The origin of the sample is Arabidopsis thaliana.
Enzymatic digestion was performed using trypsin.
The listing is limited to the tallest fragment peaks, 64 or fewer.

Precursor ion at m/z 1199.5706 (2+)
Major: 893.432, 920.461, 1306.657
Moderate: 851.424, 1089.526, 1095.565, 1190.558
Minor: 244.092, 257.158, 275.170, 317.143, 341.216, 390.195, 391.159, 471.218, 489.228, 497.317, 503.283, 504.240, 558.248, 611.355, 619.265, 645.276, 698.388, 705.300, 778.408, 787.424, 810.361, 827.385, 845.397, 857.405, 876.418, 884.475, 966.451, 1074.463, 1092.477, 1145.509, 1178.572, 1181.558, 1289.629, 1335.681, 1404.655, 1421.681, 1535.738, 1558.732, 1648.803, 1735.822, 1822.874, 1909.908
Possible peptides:
* STQATSSSLNDPNPNWSNRPPK: 99%
Molecular formula: C100H156N32O37
Calculated mass: 2397.1309 Da
Share of listed intensity explained: 42%
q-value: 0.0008
Neutral mass: 2397.127 Da
Fragment assignments: y3 = 341.216, y4 = 497.317, y5 = 611.355, y6 = 698.388, y7 = 884.475, y9 = 1095.565, y11 = 1306.657, y12 = 1421.681, y13 = 1535.738, y14 = 1648.803, y15 = 1735.822, y16 = 1822.874, y17 = 1909.908, b3 = 317.143, b5 = 489.228, b11 = 1092.477, y11-NH3 = 1289.629, y12-NH3 = 1404.655, b5-H2O = 471.218, b6-H2O = 558.248, b7-H2O = 645.276, b9-H2O = 845.397, b11-H2O = 1074.463, precursor-H2O++ = 1190.558